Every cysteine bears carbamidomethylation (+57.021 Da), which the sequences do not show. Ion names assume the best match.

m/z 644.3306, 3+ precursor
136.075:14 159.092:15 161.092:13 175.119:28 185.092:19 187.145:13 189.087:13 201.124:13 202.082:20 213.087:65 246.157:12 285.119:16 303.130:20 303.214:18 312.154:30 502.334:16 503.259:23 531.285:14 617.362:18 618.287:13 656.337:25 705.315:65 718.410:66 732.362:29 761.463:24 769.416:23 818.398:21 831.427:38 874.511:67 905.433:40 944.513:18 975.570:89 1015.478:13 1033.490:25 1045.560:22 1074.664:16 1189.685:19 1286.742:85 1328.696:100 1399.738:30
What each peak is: 175.119 = y1 +R, 303.214 = y2 +K, 732.362 = y6, 831.427 = y7 +V, 944.513 = y8 +L, 1045.560 = y9 +T, 189.087 = b2 +TS, 1328.696 = b12, 656.337 = y11-NH3 2+, 161.092 = a2, 159.092 = W immonium
Shortlist: {"TSTEIAPWTLVEANDKR": 0.99}
Modified residues: none
Theoretical neutral mass: 1929.9796 Da
Precursor mass error: -5.0 ppm
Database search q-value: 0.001
Species: Pseudomonas aeruginosa

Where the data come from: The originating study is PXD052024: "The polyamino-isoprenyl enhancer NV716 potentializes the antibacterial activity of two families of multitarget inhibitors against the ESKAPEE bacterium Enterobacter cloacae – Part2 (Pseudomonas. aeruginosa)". This one is from Pseudomonas aeruginosa BWHPSA046. Experimental condition: strain: PAO1; material: total cell lysate; extract: streptavidin enrichment of desthiobiotin-clicked proteins. The digesting enzyme was trypsin. For these measurements the instrument was Q Exactive Plus. Fragments with a clear isotope pattern were recalculated as singly charged ions.